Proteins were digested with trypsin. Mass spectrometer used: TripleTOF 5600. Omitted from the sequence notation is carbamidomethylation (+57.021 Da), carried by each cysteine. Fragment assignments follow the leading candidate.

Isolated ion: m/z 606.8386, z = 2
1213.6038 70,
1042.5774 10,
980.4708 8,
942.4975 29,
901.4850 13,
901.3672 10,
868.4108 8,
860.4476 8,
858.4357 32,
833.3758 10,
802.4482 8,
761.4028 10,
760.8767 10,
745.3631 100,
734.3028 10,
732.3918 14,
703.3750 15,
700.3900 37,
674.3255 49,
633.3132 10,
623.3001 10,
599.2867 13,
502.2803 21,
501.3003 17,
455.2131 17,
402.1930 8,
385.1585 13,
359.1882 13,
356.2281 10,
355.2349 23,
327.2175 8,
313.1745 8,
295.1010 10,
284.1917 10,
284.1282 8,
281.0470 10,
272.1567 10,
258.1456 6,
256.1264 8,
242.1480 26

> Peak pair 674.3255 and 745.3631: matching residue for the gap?
The gap equals 71.0376 and corresponds to alanine (A), which has a residue mass of 71.0371.

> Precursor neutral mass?
In daltons, 1211.663, from (m/z − 1.00728) × 2.

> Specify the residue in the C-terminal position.
That is arginine (R).

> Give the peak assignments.
502.2803 [y4], 674.3255 [y6], 745.3631 [y7], 858.4357 [y8], 1042.5774 [y10], 242.1480 [b3], 355.2349 [b4], 599.2867 [y5-H2O]

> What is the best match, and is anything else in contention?
AVALIAGDNNVR
Match probability: 99%
Other contenders: none